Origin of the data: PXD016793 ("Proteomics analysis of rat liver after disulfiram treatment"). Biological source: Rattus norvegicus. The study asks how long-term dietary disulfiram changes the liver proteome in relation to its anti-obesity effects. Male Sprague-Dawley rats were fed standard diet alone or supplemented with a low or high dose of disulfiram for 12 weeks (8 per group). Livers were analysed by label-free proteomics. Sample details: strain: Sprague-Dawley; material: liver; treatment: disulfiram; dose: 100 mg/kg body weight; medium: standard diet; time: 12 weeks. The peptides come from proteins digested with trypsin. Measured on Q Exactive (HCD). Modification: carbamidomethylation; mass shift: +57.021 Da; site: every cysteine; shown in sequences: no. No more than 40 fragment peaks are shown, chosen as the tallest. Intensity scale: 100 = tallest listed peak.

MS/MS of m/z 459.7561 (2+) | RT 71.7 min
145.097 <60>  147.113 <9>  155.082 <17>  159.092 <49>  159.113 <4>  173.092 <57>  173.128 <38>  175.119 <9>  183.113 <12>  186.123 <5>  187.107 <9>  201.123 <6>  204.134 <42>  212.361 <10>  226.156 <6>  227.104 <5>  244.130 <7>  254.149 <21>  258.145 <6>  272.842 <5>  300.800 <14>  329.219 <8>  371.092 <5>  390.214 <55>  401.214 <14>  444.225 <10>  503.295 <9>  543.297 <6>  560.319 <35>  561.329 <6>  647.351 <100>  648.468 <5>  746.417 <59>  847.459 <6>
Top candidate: ATVSGLWGK
Chance of being right: 99%
Modifications: none
Molecular formula: C42H67N11O12
Theoretical neutral mass: 917.4971 Da
Intensity explained: 87%
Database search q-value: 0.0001
Precursor neutral mass: 917.498 Da
Order not fixed by the main ion series: none
What each peak is:
145.10  a2+
147.11  y1+
155.08  b2-H2O+
159.09  imm W
173.09  b2+
173.13  int TV-CO
183.11  int TV-H2O
186.12  y2-H2O+
187.11  y2-NH3+
201.12  int TV
204.13  y2+
244.13  int VSG
254.15  b3-H2O+
258.15  int SGL
390.21  y3+
444.23  int SGLW
503.30  y4+
543.30  y5-NH3+
560.32  y5+
647.35  y6+
746.42  y7+
847.46  y8+